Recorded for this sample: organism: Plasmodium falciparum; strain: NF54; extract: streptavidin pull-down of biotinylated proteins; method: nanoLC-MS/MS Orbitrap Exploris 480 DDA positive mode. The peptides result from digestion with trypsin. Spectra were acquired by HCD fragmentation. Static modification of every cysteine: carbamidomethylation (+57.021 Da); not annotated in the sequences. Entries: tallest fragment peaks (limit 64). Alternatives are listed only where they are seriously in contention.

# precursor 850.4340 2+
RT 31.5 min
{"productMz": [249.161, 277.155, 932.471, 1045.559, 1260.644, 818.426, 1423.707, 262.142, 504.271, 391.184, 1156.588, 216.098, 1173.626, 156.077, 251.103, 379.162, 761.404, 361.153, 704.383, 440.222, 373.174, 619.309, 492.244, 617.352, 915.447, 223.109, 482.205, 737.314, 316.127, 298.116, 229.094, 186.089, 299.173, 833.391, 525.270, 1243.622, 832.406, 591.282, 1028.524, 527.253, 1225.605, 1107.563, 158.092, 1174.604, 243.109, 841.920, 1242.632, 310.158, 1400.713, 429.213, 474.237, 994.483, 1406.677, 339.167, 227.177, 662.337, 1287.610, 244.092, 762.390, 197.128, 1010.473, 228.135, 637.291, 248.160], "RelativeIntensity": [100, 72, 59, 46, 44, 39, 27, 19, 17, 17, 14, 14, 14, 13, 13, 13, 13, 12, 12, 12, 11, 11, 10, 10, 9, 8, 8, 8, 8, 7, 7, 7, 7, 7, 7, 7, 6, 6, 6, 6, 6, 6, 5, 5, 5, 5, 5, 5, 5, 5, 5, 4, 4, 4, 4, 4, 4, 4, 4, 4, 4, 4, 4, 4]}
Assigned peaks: 262.142 y2 +DK, 391.184 y3 +E, 504.271 y4 +L, 617.352 y5 +L, 704.383 y6 +S, 761.404 y7 +G, 818.426 y8 +G, 932.471 y9 +N, 1045.559 y10 +L, 1173.626 y11 +Q, 1260.644 y12 +S, 1423.707 y13 +Y, 277.155 b2 +YL, 440.222 b3 +Y, 527.253 b4 +S, 373.174 y3-18, 915.447 y9-17, 1028.524 y10-17, 1156.588 y11-17, 1242.632 y12-18, 1243.622 y12-17, 1406.677 y13-17, 637.291 b5-18, 249.161 a2, 841.920 p-17^2, 216.098 int(SQ), 223.109 int(YS-28), 227.177 int(LL), 228.135 int(LN), 229.094 int(NGG), 251.103 int(YS), 316.127 int(NGGS), 361.153 int(YSQ-18), 379.162 int(YSQ), 492.244 int(LYSQ)
Potential peptides:
#1 YLYSQLNGGSLLEDK (confidence 0.99)
Modifications: none
Molecular formula: C76H118N18O26
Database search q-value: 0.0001
Measured neutral mass: 1698.853 Da
Residues whose order the peaks leave open: Y1-L2, D14-K15